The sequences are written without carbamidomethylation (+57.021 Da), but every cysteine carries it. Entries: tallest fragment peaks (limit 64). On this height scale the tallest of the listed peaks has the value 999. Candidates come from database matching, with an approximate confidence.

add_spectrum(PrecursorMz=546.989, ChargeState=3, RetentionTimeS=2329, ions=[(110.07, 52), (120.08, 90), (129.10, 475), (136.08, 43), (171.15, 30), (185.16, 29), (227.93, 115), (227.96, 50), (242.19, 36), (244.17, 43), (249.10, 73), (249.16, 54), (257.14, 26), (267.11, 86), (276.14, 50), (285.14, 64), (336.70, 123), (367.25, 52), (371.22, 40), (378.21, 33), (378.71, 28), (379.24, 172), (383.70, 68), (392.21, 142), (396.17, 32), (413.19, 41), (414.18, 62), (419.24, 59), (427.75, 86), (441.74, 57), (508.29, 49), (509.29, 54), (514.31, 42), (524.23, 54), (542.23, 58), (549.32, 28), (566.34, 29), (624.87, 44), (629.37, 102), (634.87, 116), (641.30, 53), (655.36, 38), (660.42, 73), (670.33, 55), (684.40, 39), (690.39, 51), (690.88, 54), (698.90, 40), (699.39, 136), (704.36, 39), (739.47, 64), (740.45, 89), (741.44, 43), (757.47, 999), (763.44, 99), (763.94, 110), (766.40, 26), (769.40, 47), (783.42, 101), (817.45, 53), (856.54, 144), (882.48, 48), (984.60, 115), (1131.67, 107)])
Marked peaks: 244.17 y2 +PK; 660.42 y5 +LRF; 757.47 y6 +P; 379.24 y6^2+; 856.54 y7 +V; 984.60 y8 +Q; 1131.67 y9 +F; 566.34 y9^2+; 634.87 y10^2+ +H; 699.39 y11^2+ +E; 763.44 y12^2+ +K; 509.29 y12^3+; 242.19 b2 +LK; 371.22 b3 +E; 508.29 b4 +H; 655.36 b5 +F; 783.42 b6 +Q; 392.21 b6^2+; 882.48 b7 +V; 441.74 b7^2+; 624.87 b10^2+ +PLR; 129.10 y1-H2O; 740.45 y6-NH3; 690.39 y11-H2O^2+; 690.88 y11-NH3^2+; 766.40 b6-NH3; 383.70 b6-NH3^2+; 249.10 internal EH-H2O; 257.14 internal HF-CO; 267.11 internal EH; 276.14 internal FQ; 285.14 internal HF; 367.25 internal PLR; 396.17 internal EHF-H2O; 413.19 internal HFQ; 414.18 internal EHF; 514.31 internal PLRF; 542.23 internal EHFQ; 110.07 imm. H; 120.08 imm. F; 763.94 y12^2+ isotope
Best candidate: LKEHFQVPLRFPK
Confidence in the match: confident, 99%
Modified residues: none | Molecular formula: C79H123N21O17 | Theoretical neutral mass: 1637.9406 Da | Cleavages seen: 10 of 12 | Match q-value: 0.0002 | Species: Heterocephalus glaber

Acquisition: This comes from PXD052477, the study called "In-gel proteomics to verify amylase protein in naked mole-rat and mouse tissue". Species listed for the study: Mus musculus and Heterocephalus glaber. The study asks how naked mole-rat hearts handle glycogen under anoxia and whether amylase protein is present in naked mole-rat and mouse organs. Heart, liver and brain homogenates from both species were separated by SDS-PAGE, and bands in the expected amylase size ranges were excised and analysed by proteomics to verify amylase. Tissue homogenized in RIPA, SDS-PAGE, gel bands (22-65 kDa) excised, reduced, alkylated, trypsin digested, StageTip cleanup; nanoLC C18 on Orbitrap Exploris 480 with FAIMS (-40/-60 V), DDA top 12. Conditions of this sample: extract: in-gel tryptic digest. The digest was prepared with trypsin. Peptides were fragmented with HCD and the spectra were recorded on Orbitrap Exploris 480.